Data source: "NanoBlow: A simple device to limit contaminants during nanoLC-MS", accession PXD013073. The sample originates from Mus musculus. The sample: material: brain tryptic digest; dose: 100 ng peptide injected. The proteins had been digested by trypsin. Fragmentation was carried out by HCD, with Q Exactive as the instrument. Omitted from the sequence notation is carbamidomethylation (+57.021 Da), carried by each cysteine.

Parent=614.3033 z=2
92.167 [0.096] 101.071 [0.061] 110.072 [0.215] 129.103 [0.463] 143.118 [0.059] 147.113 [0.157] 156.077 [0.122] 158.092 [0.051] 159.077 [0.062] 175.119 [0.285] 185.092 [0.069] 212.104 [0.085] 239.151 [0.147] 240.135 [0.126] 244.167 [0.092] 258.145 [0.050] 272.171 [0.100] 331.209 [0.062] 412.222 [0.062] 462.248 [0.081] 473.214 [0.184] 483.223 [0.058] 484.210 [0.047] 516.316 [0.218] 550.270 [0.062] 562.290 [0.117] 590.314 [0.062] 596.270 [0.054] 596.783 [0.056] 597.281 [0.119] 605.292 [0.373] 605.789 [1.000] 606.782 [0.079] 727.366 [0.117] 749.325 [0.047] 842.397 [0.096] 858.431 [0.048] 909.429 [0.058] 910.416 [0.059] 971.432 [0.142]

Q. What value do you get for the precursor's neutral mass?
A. The neutral mass is 1226.592 Da, from (m/z − 1.00728) × 2.

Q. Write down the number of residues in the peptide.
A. 9 residues long.

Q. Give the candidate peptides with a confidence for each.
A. QKEDHQTWR
Posterior probability: 99%

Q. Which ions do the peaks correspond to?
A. 175.12 y1 | 462.25 y3 | 590.31 y4 | 727.37 y5 | 842.40 y6 | 971.43 y7 | 550.27 y8^2+ | 158.09 y1-17 | 239.15 b2-18 | 240.14 b2-17 | 483.22 b4-18 | 484.21 b4-17 | 749.33 b6-17 | 101.07 a1 | 605.29 prec-18^2+ | 605.79 prec-17^2+ | 258.15 internal KE | 110.07 imm H

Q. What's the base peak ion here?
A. The ion prec-17^2+ accounts for m/z 605.789: the whole peptide after loss of ammonia.

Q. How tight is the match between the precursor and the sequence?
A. Calculated m/z: 614.2969; error: +10.4 ppm.

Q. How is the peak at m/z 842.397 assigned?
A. That's y6 at m/z 842.397, in other words the last 6 residues (DHQTWR), charge 1+.

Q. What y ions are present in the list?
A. y1, y3, y4, y5, y6, y7 and y8.